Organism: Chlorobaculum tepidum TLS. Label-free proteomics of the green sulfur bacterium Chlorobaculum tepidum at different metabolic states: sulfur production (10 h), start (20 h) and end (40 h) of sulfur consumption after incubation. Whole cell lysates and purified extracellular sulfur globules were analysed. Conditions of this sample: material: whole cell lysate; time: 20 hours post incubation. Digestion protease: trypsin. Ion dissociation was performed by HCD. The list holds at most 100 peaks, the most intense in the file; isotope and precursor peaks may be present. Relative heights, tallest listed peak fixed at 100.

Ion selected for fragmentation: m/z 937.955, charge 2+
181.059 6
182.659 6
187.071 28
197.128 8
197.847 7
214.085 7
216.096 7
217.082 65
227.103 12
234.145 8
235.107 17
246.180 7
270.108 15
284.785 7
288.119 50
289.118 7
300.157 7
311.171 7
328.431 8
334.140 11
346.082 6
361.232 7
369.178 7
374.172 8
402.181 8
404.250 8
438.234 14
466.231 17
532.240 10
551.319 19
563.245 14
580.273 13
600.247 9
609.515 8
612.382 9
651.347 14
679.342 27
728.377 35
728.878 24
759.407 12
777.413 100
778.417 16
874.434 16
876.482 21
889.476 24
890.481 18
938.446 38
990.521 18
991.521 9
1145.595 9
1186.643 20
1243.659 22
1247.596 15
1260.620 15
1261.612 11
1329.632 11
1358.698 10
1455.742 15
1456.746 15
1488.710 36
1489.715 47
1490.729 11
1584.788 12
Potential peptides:
1. SEAVPMDQQPFELVER (prob. 90%)
Mods: none; Theoretical neutral mass: 1873.8880 Da; Bond coverage: 6 of 15; Protein match: S-adenosylmethionine synthase, archaeal-type (CT0540, Q8KEZ2); Residues: 12-27
Peaks accounted for: [(889.476, "y7"), (1145.595, "y9 +QQ"), (1260.620, "y10 +D"), (1488.710, "y12 +PM"), (217.082, "b2 +SE"), (288.119, "b3 +A"), (270.108, "b3-H2O"), (369.178, "b4-H2O"), (466.231, "b5-H2O"), (300.157, "EAV internal"), (374.172, "PFE internal"), (600.247, "PMDQQ internal"), (890.481, "y7 M+1"), (1489.715, "y12 M+1"), (1490.729, "y12 M+2")]